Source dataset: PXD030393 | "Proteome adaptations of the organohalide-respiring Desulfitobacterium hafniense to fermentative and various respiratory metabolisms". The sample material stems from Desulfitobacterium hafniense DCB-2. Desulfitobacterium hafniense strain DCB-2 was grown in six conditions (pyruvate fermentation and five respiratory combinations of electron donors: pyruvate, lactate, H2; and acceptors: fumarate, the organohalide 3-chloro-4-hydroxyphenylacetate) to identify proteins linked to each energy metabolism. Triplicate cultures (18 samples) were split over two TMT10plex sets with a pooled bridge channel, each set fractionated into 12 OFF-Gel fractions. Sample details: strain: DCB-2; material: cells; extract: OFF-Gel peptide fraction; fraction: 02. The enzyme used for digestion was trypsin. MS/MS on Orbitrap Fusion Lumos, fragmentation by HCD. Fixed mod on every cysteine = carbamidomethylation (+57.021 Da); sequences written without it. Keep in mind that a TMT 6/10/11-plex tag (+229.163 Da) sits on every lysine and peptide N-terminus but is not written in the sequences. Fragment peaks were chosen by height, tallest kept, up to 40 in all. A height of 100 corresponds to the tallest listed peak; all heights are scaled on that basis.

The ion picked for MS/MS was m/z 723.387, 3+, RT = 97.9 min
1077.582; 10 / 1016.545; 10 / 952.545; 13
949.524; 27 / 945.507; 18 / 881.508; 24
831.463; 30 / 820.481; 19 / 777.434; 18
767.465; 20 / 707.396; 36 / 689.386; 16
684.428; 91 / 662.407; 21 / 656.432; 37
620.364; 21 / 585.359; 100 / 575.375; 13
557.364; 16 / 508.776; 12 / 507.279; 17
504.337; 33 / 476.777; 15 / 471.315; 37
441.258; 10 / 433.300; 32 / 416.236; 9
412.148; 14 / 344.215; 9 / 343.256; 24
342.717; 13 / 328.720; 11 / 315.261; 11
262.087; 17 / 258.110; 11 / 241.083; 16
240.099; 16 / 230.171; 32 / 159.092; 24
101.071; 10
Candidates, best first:
  NYLSLEQQWDSAAGK, 99%
Mods: only the fixed ones | Formula: C91[13C]8H152N22[15N]2O30 | Matched intensity: 41% | Bond coverage: 12 of 14 | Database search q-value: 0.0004 | Protein: Primosome, DnaD subunit (Dhaf_2786, B8FX91) | Position in protein: 83-97 | Residues whose order the peaks leave open: Q8-W9, G14-K15
Marked peaks: 101.071: imm Q; 159.092: imm W; 230.171: whole tag; 344.215: b(1); 433.300: y(2); 504.337: y(3); 507.279: b(2); 557.364: y(4)-H2O; 575.375: y(4); 620.364: b(3); 662.407: y(5); 689.386: b(4)-H2O; 707.396: b(4); 777.434: y(6); 820.481: b(5); 945.507: y(7)-H2O; 949.524: b(6); 1077.582: b(7)